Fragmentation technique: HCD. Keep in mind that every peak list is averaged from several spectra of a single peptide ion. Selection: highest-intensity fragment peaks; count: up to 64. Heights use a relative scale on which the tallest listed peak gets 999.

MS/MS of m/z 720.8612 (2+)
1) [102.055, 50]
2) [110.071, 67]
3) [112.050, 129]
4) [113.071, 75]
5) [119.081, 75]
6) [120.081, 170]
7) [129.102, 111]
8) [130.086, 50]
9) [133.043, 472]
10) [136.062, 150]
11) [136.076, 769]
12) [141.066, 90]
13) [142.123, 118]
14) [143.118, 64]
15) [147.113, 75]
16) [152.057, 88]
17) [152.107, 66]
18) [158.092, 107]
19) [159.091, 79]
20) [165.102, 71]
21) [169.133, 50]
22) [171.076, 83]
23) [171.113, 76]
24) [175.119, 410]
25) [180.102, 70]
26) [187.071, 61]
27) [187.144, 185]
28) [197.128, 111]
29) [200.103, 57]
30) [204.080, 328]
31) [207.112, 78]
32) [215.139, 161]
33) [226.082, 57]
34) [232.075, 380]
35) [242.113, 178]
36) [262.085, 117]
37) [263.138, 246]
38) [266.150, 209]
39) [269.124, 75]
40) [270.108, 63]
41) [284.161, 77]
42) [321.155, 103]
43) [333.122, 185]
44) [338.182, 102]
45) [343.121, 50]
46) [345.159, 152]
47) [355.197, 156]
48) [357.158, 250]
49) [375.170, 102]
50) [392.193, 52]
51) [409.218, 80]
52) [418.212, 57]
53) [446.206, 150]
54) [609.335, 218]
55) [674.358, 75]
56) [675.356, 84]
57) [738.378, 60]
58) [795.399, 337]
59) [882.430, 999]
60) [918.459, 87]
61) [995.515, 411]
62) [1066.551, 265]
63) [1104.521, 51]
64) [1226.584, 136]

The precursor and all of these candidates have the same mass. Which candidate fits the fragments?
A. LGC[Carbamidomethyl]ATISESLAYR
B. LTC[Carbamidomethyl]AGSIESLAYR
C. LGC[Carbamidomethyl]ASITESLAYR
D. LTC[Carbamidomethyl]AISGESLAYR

(D)
Counting the matched b and y ions gives 6 for A, 11 for B, 6 for C and 13 for D.

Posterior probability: 99%
Fragment ions: 882.430 [y8], 136.076 [imm Y], 133.043 [imm C(cam)], 995.515 [y9], 175.119 [y1], 232.075 [internal-C[Carbamidomethyl]A], 795.399 [y7], 204.080 [internal-C[Carbamidomethyl]A-28], 1066.551 [y10], 357.158 [b3-18], 609.335 [y5], 187.144 [a2], 333.122 [internal-TC[Carbamidomethyl]A], 215.139 [b2], 345.159 [internal-C[Carbamidomethyl]AI], 446.206 [b4], 1226.584 [y11], 262.085 [internal-TC[Carbamidomethyl]], 197.128 [b2-18], 158.092 [y1-17], 321.155 [y2-17], 338.182 [y2], 375.170 [b3], 409.218 [y3], 187.071 [internal-GE], 738.378 [y6], 418.212 [a4], 392.193 [y3-17], 102.055 [imm E]